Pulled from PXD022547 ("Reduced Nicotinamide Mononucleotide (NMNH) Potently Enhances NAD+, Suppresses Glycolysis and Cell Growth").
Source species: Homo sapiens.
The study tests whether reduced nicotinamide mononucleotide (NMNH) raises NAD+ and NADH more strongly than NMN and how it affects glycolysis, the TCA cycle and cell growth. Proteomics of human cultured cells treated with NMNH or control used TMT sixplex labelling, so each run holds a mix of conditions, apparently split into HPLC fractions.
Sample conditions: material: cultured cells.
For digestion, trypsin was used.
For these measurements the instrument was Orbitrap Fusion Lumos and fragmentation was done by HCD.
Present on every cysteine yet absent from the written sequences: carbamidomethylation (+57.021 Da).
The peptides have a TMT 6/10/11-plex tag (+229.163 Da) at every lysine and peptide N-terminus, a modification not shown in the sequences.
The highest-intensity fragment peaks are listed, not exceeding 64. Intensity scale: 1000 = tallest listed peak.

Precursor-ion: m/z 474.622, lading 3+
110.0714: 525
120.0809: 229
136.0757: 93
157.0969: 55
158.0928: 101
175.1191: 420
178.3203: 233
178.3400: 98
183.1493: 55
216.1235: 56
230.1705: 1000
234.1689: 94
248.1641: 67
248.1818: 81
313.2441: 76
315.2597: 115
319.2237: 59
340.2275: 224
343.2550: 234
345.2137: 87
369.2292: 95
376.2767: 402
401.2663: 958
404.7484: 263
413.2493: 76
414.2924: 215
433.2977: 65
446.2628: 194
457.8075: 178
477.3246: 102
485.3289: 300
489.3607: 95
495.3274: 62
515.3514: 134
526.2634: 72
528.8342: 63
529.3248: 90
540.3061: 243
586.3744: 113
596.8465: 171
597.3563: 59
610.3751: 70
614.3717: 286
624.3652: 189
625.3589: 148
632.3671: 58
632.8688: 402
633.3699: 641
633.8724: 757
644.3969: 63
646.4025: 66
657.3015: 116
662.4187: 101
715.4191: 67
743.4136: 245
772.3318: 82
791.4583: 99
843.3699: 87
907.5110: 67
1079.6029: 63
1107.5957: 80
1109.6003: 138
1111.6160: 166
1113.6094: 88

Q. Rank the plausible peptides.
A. LAAEEFKR (confident, 99%)

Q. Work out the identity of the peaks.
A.
m/z 120.08: F immonium
m/z 158.09: y1-NH3
m/z 175.12: y1
m/z 230.17: tag ion
m/z 315.26: a1
m/z 340.23: y3++
m/z 343.26: b1
m/z 404.75: y4++
m/z 414.29: b2
m/z 485.33: b3
m/z 515.35: y2-NH3
m/z 540.31: y7++
m/z 586.37: a4
m/z 614.37: b4
m/z 662.42: y3-NH3
m/z 715.42: a5
m/z 743.41: b5
m/z 791.46: y4-NH3
m/z 1079.60: y7

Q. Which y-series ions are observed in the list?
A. y1, y3, y4 and y7.

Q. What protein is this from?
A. Citron Rho-interacting kinase (CIT, O14578), residues 594 to 601.